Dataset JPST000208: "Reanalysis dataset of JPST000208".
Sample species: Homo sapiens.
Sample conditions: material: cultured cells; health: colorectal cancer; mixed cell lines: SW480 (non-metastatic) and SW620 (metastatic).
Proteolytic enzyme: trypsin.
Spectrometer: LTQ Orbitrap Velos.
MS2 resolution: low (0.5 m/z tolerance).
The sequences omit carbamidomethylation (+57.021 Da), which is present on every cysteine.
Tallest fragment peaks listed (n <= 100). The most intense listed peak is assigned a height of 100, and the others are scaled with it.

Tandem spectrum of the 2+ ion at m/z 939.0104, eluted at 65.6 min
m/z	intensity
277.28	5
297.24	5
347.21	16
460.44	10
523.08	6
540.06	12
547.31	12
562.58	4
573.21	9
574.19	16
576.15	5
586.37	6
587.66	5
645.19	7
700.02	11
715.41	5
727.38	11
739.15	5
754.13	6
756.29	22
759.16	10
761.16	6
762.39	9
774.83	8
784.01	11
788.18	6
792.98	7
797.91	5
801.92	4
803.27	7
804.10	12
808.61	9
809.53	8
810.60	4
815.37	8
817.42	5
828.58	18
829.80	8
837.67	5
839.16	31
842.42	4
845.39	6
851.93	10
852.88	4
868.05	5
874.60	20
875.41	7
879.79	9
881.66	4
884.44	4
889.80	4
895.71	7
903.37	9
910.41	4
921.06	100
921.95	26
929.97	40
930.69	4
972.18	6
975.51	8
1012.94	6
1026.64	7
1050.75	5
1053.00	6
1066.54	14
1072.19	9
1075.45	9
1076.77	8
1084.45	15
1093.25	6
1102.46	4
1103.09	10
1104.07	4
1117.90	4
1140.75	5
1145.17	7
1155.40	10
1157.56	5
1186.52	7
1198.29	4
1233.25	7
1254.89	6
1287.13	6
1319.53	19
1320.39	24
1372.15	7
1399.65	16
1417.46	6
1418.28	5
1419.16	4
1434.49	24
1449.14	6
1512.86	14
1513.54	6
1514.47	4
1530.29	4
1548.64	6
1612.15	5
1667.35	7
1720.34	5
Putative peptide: EAKNDSEQFAALLLVTK (confidence 99%)
Elemental formula: C83H137N21O28; Intensity explained: 28%; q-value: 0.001; Protein match: Neurochondrin (NCDN, Q9UBB6); Location: 45-61; Organism: Homo sapiens; Precursor neutral mass: 1876.006 Da
Ion assignments: y_3 347.21, y_4 460.44, y_5 573.21, y_8 828.58, y_9 975.51, y_12 1319.53, y_14^2+ 774.83, y_15^2+ 839.16, y_16^2+ 874.60, b_6 645.19, b_15^2+ 815.37, b_5-H2O 540.06, b_7-H2O 756.29, b_8-H2O 884.44, b_10-H2O 1102.46, b_13-H2O 1399.65, b_14-H2O 1512.86, p-H2O^2+ 929.97